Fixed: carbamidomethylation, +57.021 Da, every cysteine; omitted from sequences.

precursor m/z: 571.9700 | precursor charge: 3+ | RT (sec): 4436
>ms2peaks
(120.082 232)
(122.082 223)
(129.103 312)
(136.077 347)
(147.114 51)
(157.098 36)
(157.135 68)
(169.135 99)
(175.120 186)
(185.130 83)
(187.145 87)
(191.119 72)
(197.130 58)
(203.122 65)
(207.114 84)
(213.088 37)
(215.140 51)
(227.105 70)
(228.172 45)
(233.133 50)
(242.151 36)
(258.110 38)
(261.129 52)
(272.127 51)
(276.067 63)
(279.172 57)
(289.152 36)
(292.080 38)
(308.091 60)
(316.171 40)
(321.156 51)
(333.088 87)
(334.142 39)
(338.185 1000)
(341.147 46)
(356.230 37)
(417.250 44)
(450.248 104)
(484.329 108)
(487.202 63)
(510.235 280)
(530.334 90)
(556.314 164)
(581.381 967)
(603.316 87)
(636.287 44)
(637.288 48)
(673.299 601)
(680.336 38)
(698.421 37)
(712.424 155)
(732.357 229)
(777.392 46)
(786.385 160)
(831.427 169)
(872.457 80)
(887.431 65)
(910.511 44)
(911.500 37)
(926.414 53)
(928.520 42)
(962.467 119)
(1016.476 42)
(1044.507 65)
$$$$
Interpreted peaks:
136.08  imm. Y
175.12  y1
228.17  b2
321.16  y2-NH3
338.19  y2
356.23  b3
510.24  y4
673.30  y5
698.42  b6
786.39  y6
887.43  y7
910.51  b8-H2O
928.52  b8
1016.48  y8
Peptide call: VKQTLQETLYGDYR - 99%
PTMs: none | Elemental formula: C76H120N20O25 | Calculated mass: 1712.8733 Da | Mass error: +8.6 ppm | Matched intensity: 37%
Probably mixed in: VGDCMPPVLR [z=2] - b2 157.10, b3 272.13, y4 484.33, y5 581.38, y6 712.42, y7 872.46, y9 1044.51

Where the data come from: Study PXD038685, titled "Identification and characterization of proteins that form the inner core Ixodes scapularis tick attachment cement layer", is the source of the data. The study's record names Ixodes scapularis and Oryctolagus cuniculus. Experimental condition: extract: urea protein extract, trypsin digest. The proteins had been digested by trypsin. Instrument of acquisition: Q Exactive HF.